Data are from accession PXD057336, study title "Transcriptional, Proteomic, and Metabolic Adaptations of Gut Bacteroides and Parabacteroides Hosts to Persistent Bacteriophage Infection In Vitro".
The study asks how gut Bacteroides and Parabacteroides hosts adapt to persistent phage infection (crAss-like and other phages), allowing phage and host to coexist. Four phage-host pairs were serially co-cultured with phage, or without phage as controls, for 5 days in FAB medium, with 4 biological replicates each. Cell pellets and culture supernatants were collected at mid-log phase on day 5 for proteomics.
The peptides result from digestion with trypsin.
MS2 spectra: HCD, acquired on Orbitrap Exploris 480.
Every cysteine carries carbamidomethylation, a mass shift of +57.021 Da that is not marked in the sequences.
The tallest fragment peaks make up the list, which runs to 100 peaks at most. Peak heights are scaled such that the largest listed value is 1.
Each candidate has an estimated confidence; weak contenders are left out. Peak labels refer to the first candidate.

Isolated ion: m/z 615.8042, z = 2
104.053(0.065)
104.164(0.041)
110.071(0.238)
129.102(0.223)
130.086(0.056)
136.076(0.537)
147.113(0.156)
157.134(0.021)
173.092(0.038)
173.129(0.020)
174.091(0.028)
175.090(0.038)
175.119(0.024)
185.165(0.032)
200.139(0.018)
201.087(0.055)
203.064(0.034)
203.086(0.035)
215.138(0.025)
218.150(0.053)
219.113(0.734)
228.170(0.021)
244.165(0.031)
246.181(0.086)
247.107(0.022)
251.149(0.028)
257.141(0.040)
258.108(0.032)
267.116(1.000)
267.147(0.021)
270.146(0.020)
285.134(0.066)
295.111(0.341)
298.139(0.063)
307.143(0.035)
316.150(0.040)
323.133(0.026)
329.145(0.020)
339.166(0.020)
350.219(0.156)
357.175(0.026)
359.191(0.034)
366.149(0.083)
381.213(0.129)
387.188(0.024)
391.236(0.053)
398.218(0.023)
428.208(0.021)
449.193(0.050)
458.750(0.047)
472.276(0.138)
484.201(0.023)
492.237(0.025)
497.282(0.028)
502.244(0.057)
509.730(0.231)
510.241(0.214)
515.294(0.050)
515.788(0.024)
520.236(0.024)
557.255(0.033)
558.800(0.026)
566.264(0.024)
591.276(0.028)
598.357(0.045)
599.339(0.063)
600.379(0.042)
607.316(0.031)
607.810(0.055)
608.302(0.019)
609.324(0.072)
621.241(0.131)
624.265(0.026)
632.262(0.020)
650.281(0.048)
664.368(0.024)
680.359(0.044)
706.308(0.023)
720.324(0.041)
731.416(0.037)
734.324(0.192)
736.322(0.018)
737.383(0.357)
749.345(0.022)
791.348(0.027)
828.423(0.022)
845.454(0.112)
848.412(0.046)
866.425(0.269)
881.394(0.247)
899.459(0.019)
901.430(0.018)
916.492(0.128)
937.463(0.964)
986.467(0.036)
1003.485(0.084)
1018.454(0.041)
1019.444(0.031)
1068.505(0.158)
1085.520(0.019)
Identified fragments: y1 +R = 175.119, y3 +NC = 449.193, y5 +GD = 621.241, y6 +I = 734.324, y7 +F = 881.394, y8 +H = 1018.454, y8++ = 509.730, b3 +VLH = 350.219, b4 +F = 497.282, b9-NH3++ = 520.236, a2 = 185.165, imm H = 110.071
Peptide: VLHFIGDNCR
Confidence: high
Not ruled out: none found
Modifications: only the fixed ones; Formula: C53H83N17O15S; Mass error: -3.0 ppm; Explained intensity: 15%; Bonds covered: 6 of 9; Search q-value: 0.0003; Measured neutral mass: 1229.594 Da; Residues whose order the peaks leave open: V1-L2, G6-D7, N8-C9
Likely interfering peptide: YMAEGAVEYAK (2+), giving y1 = 147.113, y2 = 218.150, b2 = 295.111, b3 = 366.149, y3 = 381.213, y5 = 609.324, y6 = 680.359, y7 = 737.383, y8 = 866.425, y9 = 937.463, y10 = 1068.505